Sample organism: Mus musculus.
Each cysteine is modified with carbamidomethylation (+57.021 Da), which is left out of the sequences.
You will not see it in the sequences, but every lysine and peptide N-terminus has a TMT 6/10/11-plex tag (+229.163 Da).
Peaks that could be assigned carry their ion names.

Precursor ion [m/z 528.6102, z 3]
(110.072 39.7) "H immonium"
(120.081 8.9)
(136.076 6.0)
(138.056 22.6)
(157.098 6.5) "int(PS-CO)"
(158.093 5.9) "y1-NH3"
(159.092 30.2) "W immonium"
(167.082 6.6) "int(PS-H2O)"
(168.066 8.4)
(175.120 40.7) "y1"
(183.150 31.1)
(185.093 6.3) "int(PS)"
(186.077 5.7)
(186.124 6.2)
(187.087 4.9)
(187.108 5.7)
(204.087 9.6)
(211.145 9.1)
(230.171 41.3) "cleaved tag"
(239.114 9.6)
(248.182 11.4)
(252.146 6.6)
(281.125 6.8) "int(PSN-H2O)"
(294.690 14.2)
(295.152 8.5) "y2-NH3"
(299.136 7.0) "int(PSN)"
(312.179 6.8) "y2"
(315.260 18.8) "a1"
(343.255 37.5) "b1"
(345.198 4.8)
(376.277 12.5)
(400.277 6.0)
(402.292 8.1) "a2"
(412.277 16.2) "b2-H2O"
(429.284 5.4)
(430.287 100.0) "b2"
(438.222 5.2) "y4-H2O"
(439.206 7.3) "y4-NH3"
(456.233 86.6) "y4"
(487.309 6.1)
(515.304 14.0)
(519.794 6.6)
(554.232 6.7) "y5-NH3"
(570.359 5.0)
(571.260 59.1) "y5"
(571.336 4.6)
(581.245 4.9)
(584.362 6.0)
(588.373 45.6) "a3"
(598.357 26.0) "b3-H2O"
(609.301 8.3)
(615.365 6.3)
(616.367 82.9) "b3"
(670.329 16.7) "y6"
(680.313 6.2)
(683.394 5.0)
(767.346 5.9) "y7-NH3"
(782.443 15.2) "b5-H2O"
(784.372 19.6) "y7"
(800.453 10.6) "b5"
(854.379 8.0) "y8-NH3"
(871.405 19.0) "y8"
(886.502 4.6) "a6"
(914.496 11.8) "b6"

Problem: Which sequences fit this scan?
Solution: ISWPSNVN(+0.98)GSHR - confident, 99%

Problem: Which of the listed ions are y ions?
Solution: y1, y2, y4, y5, y6, y7 and y8.

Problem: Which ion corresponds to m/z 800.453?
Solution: The ion b5 gives the peak at m/z 800.453; it corresponds to the first 5 residues (ISWPS), charge 1+.

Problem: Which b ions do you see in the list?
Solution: b1, b2, b3, b5 and b6.